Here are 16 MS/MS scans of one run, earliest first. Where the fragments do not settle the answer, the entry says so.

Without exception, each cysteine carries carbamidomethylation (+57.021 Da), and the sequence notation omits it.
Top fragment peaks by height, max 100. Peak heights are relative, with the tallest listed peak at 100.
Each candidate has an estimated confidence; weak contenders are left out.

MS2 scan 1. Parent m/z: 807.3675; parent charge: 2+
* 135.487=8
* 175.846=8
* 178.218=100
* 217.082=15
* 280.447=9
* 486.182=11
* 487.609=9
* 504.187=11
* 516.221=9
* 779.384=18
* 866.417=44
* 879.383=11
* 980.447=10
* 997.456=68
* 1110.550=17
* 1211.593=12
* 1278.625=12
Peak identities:
217.082 → b(2)
486.182 → b(5)-H2O
779.384 → y(6)
866.417 → y(7)
997.456 → y(8)
1110.550 → y(9)
1211.593 → y(10)
Top hit: SEGETIMSSSMGK[+114.0429]R 90%
Modified residues: a diglycine remnant of ubiquitin on K13
Elemental formula: C62H108N20O26S2
Calculated mass: 1612.7185 Da
Source protein: Coatomer subunit delta (ARCN1, P48444)

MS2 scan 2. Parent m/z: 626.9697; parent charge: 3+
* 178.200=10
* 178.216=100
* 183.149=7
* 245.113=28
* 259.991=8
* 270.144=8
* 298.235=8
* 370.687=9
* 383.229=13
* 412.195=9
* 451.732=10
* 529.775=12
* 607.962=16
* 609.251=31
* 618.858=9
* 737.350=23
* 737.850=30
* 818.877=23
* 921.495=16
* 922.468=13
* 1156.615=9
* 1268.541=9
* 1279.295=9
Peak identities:
529.775 → y(10)++
609.251 → b(10)-H2O++
737.350 → y(14)++
737.850 → y(14)++ iso1
818.877 → y(15)++
921.495 → y(9)
Top hit: K[+114.0429]YGTCPHGGYGLGLER 90%
Modified residues: a diglycine remnant of ubiquitin on K1
Elemental formula: C81H123N25O25S
Calculated mass: 1877.8843 Da
Source protein: Asparagine--tRNA ligase, cytoplasmic (NARS1, O43776)

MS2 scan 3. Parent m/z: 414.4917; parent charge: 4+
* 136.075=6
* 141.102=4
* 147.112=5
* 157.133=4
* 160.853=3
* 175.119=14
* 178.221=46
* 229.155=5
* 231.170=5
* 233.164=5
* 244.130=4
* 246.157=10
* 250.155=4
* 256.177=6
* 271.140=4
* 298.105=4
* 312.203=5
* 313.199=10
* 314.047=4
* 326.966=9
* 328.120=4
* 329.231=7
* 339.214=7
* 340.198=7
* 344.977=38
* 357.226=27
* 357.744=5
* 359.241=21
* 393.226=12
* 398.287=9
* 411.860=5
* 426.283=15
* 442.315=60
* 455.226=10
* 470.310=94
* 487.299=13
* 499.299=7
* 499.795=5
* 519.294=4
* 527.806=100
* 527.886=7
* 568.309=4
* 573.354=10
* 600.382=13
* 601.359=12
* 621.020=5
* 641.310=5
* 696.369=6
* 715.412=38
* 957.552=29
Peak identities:
175.119 → y(1)
246.157 → y(2)
256.177 → b(2)
329.231 → a(3)
339.214 → b(3)-H2O
340.198 → b(3)-NH3
357.226 → b(3)
359.241 → y(3)
442.315 → a(4)
455.226 → internal PK[+114.0429]D
470.310 → b(4)
487.299 → y(4)
519.294 → y(8)-NH3++
527.806 → y(8)++
568.309 → internal PK[+114.0429]DI
600.382 → y(5)
696.369 → internal PK[+114.0429]DIQ
715.412 → y(6)
957.552 → y(7)
Top hit: RVTIMPK[+114.0429]DIQLAR 99%
Modified residues: a diglycine remnant of ubiquitin on K7
Elemental formula: C71H127N23O20S
Calculated mass: 1653.9348 Da

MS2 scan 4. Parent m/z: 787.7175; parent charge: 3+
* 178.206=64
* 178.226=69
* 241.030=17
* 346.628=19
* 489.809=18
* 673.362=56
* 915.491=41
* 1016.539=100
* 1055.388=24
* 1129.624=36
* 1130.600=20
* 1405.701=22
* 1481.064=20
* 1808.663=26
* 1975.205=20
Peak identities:
673.362 → y(5)
915.491 → y(7)
1016.539 → y(8)
1129.624 → y(9)
Top hit: ETCDQK[+114.0429]DLQITEIQEQLR 60%

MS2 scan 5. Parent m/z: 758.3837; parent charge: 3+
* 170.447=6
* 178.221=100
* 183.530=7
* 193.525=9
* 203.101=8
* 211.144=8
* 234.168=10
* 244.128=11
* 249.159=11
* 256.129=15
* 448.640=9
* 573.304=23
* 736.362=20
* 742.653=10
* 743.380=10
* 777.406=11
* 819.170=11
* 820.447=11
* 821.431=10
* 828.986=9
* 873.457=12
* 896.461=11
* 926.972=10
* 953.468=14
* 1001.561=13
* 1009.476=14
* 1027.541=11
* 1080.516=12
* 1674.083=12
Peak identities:
249.159 → a(2)
573.304 → y(5)
736.362 → y(6)
1009.476 → y(8)
1080.516 → y(9)
Top hit: LYQAQALYK[+114.0429]ACLYPEATR 60%

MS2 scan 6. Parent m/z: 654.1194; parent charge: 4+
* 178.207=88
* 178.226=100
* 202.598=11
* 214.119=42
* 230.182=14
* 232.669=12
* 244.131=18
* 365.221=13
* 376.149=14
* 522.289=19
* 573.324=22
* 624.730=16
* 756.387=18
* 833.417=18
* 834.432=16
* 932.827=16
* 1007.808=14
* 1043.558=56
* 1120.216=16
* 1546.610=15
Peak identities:
214.119 → b(2)
522.289 → y(9)++
833.417 → y(7)
1043.558 → y(9)
Top hit: VNVPVIGGHAGK[+114.0429]TIIPLISQCTPK 60%

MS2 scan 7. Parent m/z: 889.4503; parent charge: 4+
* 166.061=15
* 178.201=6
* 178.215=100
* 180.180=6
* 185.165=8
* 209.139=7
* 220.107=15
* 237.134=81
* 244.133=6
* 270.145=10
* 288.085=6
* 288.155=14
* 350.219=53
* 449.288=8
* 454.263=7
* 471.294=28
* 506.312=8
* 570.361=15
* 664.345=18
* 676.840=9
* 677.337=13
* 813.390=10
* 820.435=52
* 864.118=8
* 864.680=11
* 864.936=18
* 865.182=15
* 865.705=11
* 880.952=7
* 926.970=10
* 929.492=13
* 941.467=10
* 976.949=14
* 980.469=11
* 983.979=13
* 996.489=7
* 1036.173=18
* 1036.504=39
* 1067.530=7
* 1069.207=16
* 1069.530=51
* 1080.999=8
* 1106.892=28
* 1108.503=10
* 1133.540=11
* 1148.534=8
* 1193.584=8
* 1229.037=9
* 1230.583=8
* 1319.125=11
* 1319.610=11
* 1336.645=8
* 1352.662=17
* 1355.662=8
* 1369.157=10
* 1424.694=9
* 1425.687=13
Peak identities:
209.139 → a(2)
237.134 → b(2)
350.219 → b(3)
449.288 → b(4)
454.263 → y(4)-NH3
471.294 → y(4)
506.312 → b(5)
570.361 → y(5)
676.840 → y(12)++
677.337 → y(12)++ iso1
813.390 → y(14)++
864.680 → y(29)++++
864.936 → y(29)++++ iso1
865.182 → y(29)++++ iso2
1036.173 → y(26)+++
1036.504 → y(26)+++ iso1
1067.530 → y(9)
1069.207 → y(27)+++
1080.999 → y(18)++
1106.892 → y(28)+++
1230.583 → y(20)++
1352.662 → y(12)
Top hit: VHLVGIDIFTGK[+114.0429]KYEDICPSTHNMDVPNIK 65%; else VHLVGIDIFTGKK[+114.0429]YEDICPSTHNMDVPNIK 25%
The fragments leave the site open.

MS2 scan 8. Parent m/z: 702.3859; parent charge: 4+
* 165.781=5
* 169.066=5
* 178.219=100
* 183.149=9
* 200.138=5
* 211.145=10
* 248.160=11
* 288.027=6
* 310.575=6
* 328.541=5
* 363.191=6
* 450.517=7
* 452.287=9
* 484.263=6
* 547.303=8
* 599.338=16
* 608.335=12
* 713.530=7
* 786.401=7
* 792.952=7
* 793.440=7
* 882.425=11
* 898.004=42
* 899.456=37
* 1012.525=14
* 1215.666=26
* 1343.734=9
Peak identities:
183.149 → internal LP-CO
211.145 → internal LP
248.160 → y(2)
363.191 → y(3)
452.287 → internal PILQ
547.303 → y(5)
599.338 → y(10)-H2O++
608.335 → y(10)++
882.425 → b(8)-NH3
898.004 → y(15)++
899.456 → b(8)
1012.525 → b(9)
1215.666 → y(10)
1343.734 → y(11)
Top hit: GLDKLEENLPILQQPTEK[+114.0429]VLADTK 90%
Modified residues: a diglycine remnant of ubiquitin on K18
Elemental formula: C123H208N32O42
Calculated mass: 2805.5124 Da
Source protein: Perilipin-3 (PLIN3, O60664)

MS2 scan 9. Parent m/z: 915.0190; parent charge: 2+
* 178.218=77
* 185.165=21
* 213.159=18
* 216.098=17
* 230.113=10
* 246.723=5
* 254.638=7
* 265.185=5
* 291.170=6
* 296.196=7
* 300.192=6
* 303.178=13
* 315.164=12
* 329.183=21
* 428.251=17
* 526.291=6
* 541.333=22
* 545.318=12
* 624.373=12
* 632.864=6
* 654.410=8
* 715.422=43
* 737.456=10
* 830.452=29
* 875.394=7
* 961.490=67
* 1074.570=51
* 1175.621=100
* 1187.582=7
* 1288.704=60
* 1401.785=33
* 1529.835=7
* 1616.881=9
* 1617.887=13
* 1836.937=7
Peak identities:
185.165 → a(2)
213.159 → b(2)
216.098 → internal SQ
300.192 → b(3)
303.178 → y(2)
315.164 → internal VSQ
329.183 → internal SQL
428.251 → b(4)
541.333 → b(5)
545.318 → y(3)
715.422 → y(5)
737.456 → b(7)-H2O
830.452 → y(6)
961.490 → y(7)
1074.570 → y(8)
1175.621 → y(9)
1288.704 → y(10)
1401.785 → y(11)
1529.835 → y(12)
1616.881 → y(13)
1617.887 → y(13) iso1
Top hit: IVSQLLTLMDGLK[+114.0429]QR 99%
Modified residues: a diglycine remnant of ubiquitin on K13
Elemental formula: C79H141N23O24S
Calculated mass: 1828.0241 Da
Source protein: Transitional endoplasmic reticulum ATPase (VCP, P55072)

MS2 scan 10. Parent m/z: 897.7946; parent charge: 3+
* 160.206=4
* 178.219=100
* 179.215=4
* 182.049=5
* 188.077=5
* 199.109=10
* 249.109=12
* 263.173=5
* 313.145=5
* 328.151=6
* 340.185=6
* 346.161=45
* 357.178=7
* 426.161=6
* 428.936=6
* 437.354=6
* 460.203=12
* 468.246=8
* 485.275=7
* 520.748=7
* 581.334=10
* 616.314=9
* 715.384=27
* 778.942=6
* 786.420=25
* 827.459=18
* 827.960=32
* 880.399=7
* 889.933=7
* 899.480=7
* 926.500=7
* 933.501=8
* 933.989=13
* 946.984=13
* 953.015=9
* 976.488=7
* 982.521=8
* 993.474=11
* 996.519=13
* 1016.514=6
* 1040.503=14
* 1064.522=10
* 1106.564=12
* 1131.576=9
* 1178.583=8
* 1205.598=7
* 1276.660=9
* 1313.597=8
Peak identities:
249.109 → y(2)
328.151 → y(3)-H2O
346.161 → y(3)
357.178 → internal NEI
460.203 → y(4)
468.246 → b(4)-NH3
485.275 → b(4)
616.314 → b(5)
715.384 → b(6)
786.420 → b(7)
Top hit: KNEIMVAPDK[+114.0429]DYFLIVIQNPTE 90%
Modified residues: a diglycine remnant of ubiquitin on K10
Elemental formula: C121H191N29O38S
Calculated mass: 2690.3626 Da
Source protein: Dynein light chain roadblock-type 1 (DYNLRB1, Q9NP97)

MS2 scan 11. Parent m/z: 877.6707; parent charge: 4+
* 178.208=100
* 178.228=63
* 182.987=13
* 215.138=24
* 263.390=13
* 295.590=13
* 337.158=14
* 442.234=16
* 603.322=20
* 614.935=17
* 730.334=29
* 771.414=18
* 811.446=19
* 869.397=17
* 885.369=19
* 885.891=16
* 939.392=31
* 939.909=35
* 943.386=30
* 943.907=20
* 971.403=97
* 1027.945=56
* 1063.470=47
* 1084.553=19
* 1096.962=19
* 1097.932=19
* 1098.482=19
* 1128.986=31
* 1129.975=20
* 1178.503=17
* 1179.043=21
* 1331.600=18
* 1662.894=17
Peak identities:
215.138 → a(2)
442.234 → b(4)
603.322 → y(6)
730.334 → y(14)++
811.446 → b(7)
885.369 → y(16)++
971.403 → y(18)++
1027.945 → y(19)++
1063.470 → y(20)++
1084.553 → y(10)
1128.986 → y(21)++
1178.503 → y(22)++
1331.600 → y(12)
Top hit: ELAQQIQK[+114.0429]VVMALGDYM[+15.9949]GASCHACIGGTNVR 90%
Modified residues: a diglycine remnant of ubiquitin on K8 and oxidation on M17
Elemental formula: C145H239N45O48S4
Calculated mass: 3506.6527 Da
Source protein: Eukaryotic initiation factor 4A-I (EIF4A1, P60842)

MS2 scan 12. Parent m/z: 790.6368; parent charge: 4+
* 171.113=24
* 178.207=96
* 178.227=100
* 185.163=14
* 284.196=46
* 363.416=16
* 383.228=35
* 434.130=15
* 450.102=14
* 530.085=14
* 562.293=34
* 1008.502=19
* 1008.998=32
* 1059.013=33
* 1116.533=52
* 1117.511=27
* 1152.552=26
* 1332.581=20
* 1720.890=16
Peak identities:
171.113 → b(2)
284.196 → b(3)
434.130 → internal DTCG
562.293 → y(6)
1008.502 → y(18)++
1008.998 → y(18)++ iso1
1059.013 → y(19)++
1116.533 → y(20)++
1332.581 → y(24)++
Top hit: VAILVDDMADTCGTICHAADK[+114.0429]LLSAGATR 90%
Modified residues: a diglycine remnant of ubiquitin on K21
Elemental formula: C130H219N39O46S3
Calculated mass: 3158.5159 Da
Source protein: Ribose-phosphate pyrophosphokinase 1 (PRPS1, P60891)

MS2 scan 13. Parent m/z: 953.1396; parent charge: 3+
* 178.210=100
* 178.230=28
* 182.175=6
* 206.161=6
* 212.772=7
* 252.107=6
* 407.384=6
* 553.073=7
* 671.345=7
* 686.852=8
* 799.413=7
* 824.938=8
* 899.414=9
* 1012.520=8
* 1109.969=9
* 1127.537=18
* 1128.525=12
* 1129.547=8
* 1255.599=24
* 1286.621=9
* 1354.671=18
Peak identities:
899.414 → y(7)
1012.520 → y(8)
1127.537 → y(9)
1128.525 → b(9)
1255.599 → y(10)
1354.671 → y(11)
Top hit: APTIEQMK[+114.0429]DVYIVQDLMETDLYK 90%
Modified residues: a diglycine remnant of ubiquitin on K8
Elemental formula: C126H201N29O42S2
Calculated mass: 2856.3925 Da
Source protein: Mitogen-activated protein kinase 1 (MAPK1, P28482)

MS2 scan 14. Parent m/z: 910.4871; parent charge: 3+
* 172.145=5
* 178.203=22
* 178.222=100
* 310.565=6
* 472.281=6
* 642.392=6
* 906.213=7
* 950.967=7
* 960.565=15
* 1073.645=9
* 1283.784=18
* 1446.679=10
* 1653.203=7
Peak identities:
642.392 → y(11)++
960.565 → y(8)
1073.645 → y(9)
1283.784 → y(11)
1446.679 → b(13)
Top hit: STSLSK[+114.0429]ASPESQEPLIQLVQAFVR 60%

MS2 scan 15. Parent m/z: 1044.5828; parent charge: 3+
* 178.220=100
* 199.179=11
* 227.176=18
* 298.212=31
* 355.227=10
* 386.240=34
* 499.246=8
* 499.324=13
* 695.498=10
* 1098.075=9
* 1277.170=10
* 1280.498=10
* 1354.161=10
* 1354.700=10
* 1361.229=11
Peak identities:
199.179 → a(2)
227.176 → b(2)
298.212 → b(3)
386.240 → y(4)
499.324 → y(5)
1098.075 → y(20)++
1361.229 → y(25)++
Top hit: ILAIGLINEALDEGDAQK[+114.0429]TLQALQIPAAK 60%

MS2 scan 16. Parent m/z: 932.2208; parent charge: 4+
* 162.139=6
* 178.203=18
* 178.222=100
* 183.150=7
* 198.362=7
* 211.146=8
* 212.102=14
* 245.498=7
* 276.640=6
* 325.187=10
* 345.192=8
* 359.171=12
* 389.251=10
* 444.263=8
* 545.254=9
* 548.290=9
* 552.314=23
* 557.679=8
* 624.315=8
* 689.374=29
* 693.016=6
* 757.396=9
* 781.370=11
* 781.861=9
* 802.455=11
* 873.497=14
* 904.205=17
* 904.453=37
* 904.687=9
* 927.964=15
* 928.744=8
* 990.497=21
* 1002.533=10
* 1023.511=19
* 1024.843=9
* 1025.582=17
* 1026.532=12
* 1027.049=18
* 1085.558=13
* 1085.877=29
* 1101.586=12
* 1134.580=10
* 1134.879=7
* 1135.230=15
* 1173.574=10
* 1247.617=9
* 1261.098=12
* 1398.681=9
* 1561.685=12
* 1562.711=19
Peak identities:
183.150 → a(2)
211.146 → b(2)
325.187 → b(3)
345.192 → y(5)++
359.171 → internal PNF
389.251 → y(3)
545.254 → internal PNFW
552.314 → y(4)
689.374 → y(5)
757.396 → b(6)
781.370 → y(13)++
802.455 → y(6)
873.497 → y(7)
927.964 → precursor-NH3++++
990.497 → y(26)+++
1002.533 → y(8)
1023.511 → y(27)+++
1026.532 → b(18)++
1085.558 → y(28)+++
1134.580 → y(29)+++
1261.098 → y(22)++
1561.685 → y(13)
Top hit: IPNFWVTTFVNHPQVSALLGEEDEEALHYLTR 90%
Modified residues: none
Elemental formula: C171H253N43O51
Calculated mass: 3724.8526 Da
Source protein: Protein SET (SET, Q01105)

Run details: Sample from Homo sapiens. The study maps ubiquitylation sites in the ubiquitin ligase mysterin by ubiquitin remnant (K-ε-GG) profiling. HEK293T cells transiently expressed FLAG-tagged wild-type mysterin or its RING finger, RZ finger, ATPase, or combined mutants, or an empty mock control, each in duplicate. The sample: strain: HEK293T; material: cells; genotype: mysterin wild type overexpression; extract: K-ε-GG ubiquitin remnant peptide enrichment. The enzyme used for digestion was trypsin. Spectra were recorded on Orbitrap Fusion Lumos using HCD fragmentation.